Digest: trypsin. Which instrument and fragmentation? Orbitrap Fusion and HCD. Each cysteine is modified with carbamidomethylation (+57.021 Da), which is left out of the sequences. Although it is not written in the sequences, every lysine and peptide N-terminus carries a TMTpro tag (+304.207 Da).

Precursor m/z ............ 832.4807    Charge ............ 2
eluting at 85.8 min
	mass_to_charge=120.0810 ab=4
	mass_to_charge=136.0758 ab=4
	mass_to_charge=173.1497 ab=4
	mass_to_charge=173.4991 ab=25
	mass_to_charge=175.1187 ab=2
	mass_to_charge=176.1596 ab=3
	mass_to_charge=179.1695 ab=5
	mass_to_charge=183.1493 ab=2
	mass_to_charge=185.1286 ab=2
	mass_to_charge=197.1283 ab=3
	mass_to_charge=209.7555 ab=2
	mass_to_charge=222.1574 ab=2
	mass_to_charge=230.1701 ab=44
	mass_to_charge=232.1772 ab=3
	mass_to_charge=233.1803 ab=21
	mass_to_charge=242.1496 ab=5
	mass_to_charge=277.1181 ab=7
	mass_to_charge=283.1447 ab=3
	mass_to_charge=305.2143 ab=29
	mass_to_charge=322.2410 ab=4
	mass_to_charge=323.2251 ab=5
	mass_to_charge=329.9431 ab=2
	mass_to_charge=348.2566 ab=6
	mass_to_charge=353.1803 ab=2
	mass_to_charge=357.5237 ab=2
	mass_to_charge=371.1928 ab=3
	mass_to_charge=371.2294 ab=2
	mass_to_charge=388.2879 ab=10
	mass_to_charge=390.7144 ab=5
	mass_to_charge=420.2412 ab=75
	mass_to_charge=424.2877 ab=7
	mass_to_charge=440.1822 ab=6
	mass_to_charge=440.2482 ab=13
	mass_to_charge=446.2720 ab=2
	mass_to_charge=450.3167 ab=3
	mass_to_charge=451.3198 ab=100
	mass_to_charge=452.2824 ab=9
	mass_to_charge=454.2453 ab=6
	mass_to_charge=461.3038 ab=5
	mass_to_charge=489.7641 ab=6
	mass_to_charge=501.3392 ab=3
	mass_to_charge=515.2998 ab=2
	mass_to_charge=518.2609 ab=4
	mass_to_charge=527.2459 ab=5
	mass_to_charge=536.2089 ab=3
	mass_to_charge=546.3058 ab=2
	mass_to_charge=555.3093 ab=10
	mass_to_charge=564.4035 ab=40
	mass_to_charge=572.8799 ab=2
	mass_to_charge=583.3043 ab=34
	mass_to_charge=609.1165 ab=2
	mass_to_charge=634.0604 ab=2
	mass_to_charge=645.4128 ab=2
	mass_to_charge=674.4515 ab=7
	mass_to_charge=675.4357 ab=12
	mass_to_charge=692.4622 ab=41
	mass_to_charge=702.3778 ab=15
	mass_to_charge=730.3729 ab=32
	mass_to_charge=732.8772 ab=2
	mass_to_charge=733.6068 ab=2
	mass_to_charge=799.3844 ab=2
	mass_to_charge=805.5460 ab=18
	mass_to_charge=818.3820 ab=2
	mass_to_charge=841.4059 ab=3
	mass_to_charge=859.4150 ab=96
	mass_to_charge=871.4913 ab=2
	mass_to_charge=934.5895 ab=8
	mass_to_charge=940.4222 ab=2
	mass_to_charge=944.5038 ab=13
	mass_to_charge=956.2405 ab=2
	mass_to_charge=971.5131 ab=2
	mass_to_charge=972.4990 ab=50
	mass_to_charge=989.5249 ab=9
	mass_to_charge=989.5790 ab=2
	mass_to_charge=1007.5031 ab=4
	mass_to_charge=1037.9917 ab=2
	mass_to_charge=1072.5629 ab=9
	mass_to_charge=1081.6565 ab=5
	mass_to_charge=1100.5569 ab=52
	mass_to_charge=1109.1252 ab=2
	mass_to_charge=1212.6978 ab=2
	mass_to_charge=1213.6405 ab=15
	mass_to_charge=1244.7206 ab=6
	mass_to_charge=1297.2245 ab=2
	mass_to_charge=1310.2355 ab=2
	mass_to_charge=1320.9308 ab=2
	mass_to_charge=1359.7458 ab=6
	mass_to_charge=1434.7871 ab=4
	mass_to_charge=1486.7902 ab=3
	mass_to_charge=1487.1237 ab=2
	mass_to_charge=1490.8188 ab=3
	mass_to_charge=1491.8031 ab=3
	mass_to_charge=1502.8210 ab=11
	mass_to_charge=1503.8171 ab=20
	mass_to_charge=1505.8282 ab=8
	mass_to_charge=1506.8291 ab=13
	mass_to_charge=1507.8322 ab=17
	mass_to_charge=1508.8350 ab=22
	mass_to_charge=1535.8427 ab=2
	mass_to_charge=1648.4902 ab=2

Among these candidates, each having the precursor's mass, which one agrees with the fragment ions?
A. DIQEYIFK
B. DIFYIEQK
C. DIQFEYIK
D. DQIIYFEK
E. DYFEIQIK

E, sequence DYFEIQIK.

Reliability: 99%
Interpreted peaks: {"120.08": "imm. F", "136.08": "imm. Y", "242.15": "internal-IQ", "277.12": "internal-FE", "305.21": "cleaved tag", "353.18": "internal-EIQ-H2O", "371.19": "internal-EIQ", "420.24": "b1", "440.18": "internal-YFE", "451.32": "y1", "518.26": "internal-FEIQ", "555.31": "a2", "564.40": "y2", "583.30": "b2", "674.45": "y3-H2O", "675.44": "y3-NH3", "692.46": "y3", "702.38": "a3", "730.37": "b3", "805.55": "y4", "841.41": "b4-H2O", "859.42": "b4", "934.59": "y5", "944.50": "a5", "972.50": "b5", "1072.56": "a6", "1081.66": "y6", "1100.56": "b6", "1213.64": "b7", "1244.72": "y7"}